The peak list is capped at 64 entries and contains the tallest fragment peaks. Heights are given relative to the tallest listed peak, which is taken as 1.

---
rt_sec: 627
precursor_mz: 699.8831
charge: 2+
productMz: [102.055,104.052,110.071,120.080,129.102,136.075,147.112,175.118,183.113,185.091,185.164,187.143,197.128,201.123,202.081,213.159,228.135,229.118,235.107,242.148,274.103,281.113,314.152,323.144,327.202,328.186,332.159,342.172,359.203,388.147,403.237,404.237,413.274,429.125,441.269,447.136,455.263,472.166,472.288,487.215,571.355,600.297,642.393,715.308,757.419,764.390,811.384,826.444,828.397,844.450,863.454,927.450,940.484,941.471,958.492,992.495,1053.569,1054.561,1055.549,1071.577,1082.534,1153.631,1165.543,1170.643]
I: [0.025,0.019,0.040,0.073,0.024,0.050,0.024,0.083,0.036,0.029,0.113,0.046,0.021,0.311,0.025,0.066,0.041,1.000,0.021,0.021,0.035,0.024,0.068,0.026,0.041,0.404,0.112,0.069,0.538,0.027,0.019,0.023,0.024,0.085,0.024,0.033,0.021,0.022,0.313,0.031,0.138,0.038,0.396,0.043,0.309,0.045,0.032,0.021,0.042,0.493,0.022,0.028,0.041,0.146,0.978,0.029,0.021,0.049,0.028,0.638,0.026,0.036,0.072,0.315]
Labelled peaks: 175.118 y1 | 359.203 y3 | 472.288 y4 | 571.355 y5 | 642.393 y6 | 757.419 y7 | 844.450 y8 | 958.492 y9 | 1071.577 y10 | 1170.643 y11 | 229.118 b2 | 328.186 b3 | 441.269 b4 | 342.172 y3-17 | 455.263 y4-17 | 826.444 y8-18 | 940.484 y9-18 | 941.471 y9-17 | 1053.569 y10-18 | 811.384 b8-17 | 201.123 a2 | 413.274 a4 | 185.091 PS internal | 185.164 VL-28 internal | 202.081 NS internal | 213.159 VL internal | 228.135 LN internal | 274.103 SDA internal | 327.202 VLN internal | 388.147 NSDA internal | 102.055 imm E
Proposed peptide: VEVLNSDAVLPSR
Chance of being right: 0.99
Modified residues: none; Monoisotopic mass: 1397.7514 Da; Share of listed intensity explained: 84%; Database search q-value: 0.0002

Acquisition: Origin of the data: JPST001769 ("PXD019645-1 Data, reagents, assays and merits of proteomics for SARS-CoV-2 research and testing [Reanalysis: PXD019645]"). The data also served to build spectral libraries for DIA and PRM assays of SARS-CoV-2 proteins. The proteins had been digested by trypsin. Tandem mass spectra were obtained on Orbitrap Fusion Lumos.